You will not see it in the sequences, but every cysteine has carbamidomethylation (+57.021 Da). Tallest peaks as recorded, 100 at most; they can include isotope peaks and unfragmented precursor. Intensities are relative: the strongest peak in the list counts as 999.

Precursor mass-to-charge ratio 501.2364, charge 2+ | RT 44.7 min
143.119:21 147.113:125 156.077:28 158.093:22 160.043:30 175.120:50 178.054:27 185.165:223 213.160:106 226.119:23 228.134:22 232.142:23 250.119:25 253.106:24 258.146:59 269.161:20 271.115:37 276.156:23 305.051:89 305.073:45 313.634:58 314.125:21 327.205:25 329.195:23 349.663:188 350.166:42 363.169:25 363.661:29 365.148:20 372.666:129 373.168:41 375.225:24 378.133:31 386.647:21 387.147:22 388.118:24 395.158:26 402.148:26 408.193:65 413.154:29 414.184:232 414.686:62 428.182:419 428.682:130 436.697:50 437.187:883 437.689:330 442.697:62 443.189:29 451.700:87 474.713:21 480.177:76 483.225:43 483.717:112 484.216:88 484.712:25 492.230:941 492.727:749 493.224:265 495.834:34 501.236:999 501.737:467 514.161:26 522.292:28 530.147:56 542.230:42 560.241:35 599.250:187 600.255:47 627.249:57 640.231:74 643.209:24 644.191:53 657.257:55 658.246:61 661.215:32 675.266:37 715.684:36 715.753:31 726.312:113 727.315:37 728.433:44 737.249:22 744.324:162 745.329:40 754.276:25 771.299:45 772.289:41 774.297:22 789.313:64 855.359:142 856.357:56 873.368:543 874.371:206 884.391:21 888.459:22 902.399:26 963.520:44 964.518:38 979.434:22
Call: VINDFVEK with a calcium ion in place of two protons (+37.947 Da) (unlocalised) (prob. 0.90)
Precursor neutral mass: 1000.458 Da
Matched peaks:
- 147.113: y(1)
- 185.165: a(2)
- 213.160: b(2)
- 258.146: y(2)-H2O
- 276.156: y(2)
- 327.205: b(3)
- 375.225: y(3)
- 386.647: y(6)-NH3^2
- 395.158: y(6)^2
- 442.697: y(7)-H2O^2
- 443.189: y(7)-NH3^2
- 451.700: y(7)^2
- 480.177: b(4)
- 492.230: prec-H2O^2
- 501.236: prec^2
- 501.737: prec^2 13C
- 514.161: ND[+37.9469]FV internal
- 522.292: y(4)
- 599.250: a(5)
- 600.255: a(5) 13C
- 627.249: b(5)
- 657.257: y(5)-H2O
- 658.246: y(5)-NH3
- 675.266: y(5)
- 726.312: b(6)
- 727.315: b(6) 13C
- 771.299: y(6)-H2O
- 772.289: y(6)-NH3
- 789.313: y(6)
- 855.359: b(7)
- 856.357: b(7) 13C
- 884.391: y(7)-H2O
- 902.399: y(7)

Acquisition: The sample was sourced from Mus musculus. Protease: trypsin. Fragmentation: HCD; instrument: Q Exactive HF.